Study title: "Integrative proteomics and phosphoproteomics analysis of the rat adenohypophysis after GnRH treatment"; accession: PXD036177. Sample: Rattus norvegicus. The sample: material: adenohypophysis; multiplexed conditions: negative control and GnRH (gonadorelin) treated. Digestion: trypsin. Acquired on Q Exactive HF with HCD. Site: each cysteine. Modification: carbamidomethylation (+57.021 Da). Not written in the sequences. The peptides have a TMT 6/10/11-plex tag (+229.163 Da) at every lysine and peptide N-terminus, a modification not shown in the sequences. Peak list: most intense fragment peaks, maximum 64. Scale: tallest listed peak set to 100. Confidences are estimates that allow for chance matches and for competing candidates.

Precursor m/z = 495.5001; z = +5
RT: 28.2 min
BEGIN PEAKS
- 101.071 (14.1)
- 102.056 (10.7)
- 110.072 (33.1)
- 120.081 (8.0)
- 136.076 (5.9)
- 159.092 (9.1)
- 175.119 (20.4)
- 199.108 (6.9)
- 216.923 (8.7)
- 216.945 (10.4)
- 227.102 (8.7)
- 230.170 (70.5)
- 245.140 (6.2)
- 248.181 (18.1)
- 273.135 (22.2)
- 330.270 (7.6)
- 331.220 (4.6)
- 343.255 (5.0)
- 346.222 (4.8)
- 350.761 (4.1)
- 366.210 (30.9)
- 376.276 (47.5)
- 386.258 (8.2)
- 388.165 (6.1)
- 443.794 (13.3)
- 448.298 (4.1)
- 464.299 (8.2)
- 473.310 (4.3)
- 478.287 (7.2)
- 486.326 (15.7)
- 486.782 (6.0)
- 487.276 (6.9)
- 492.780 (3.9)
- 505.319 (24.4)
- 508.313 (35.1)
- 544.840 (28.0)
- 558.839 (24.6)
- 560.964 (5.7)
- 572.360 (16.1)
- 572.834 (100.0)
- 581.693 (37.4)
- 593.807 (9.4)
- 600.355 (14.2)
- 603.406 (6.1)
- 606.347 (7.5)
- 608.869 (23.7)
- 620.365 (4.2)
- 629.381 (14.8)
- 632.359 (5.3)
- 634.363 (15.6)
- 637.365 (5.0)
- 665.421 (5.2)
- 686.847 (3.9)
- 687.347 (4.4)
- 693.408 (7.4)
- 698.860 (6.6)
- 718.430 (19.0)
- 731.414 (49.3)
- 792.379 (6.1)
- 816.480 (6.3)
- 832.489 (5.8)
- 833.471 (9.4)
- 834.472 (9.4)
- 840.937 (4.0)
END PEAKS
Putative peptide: KIGEEEIQKPEEK
Chance of being right: 0.99
PTMs: only the fixed ones
Molecular formula: C99[13C]16H193N21[15N]4O33
Calculated monoisotopic mass: 2472.4611 Da
Precursor error: +1.2 ppm
Backbone bonds with an ion: 10 of 12
Source protein: Splicing factor 3A subunit 1 (Sf3a1, D3ZQM0)
Position in protein: 485-497
Organism: Rattus norvegicus
Measured neutral mass: 2472.464 Da
Explained peaks: {"imm. Q": 101.071, "imm. E": 102.056, "internal PE-CO": 199.108, "internal PE": 227.102, "tag ion": 230.170, "b2 2+": 350.761, "y4 2+": 366.210, "y1": 376.276, "b4 2+": 443.794, "internal QK": 486.326, "y2": 505.319, "b5 2+": 508.313, "y5 2+": 544.840, "b6 2+": 572.834, "b9 3+": 581.693, "y6-NH3 2+": 600.355, "y6 2+": 608.869, "b7-H2O 2+": 620.365, "b7 2+": 629.381, "y3": 634.363, "b8 2+": 693.408, "y4": 731.414}